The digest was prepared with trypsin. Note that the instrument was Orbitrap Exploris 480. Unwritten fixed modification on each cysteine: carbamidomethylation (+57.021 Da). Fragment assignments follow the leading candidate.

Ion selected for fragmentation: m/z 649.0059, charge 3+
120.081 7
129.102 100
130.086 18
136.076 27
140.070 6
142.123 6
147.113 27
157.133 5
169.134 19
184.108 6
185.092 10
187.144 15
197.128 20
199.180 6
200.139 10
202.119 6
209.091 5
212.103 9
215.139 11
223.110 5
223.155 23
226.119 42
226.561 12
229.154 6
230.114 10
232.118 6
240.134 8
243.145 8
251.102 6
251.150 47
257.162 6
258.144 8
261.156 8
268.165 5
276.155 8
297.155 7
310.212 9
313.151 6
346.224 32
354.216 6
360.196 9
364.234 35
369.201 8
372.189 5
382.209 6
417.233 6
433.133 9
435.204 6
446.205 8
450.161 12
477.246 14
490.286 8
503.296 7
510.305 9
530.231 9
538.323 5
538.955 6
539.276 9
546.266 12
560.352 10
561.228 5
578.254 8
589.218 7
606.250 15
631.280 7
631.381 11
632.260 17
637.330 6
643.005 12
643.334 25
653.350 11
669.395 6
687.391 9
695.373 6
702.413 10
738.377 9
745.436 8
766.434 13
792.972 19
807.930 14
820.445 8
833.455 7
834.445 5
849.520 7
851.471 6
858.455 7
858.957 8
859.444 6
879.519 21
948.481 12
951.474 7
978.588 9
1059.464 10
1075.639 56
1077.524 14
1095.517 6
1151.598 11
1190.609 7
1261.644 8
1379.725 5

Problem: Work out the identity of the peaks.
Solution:
147.113: y1
261.156: y2
631.381: y5
702.413: y6
833.455: y7
417.233: y7²⁺
948.481: y8
1077.524: y9
1190.609: y10
1261.644: y11
695.373: y12²⁺
807.930: y14²⁺
538.955: y14³⁺
858.455: y15²⁺
230.114: b2
129.102: y1-H2O
130.086: y1-NH3
243.145: y2-H2O
212.103: b2-H2O
313.151: b3-H2O
738.377: b7-NH3
369.201: b7-H2O²⁺
851.471: b8-NH3
202.119: a2
643.005: parent-H2O³⁺
643.334: parent-NH3³⁺
354.216: internal PQK
446.205: internal DMAK
858.957: y15²⁺ isotope

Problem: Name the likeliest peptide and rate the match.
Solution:
#1 QTTPQKAIEDMAKELNK (99%)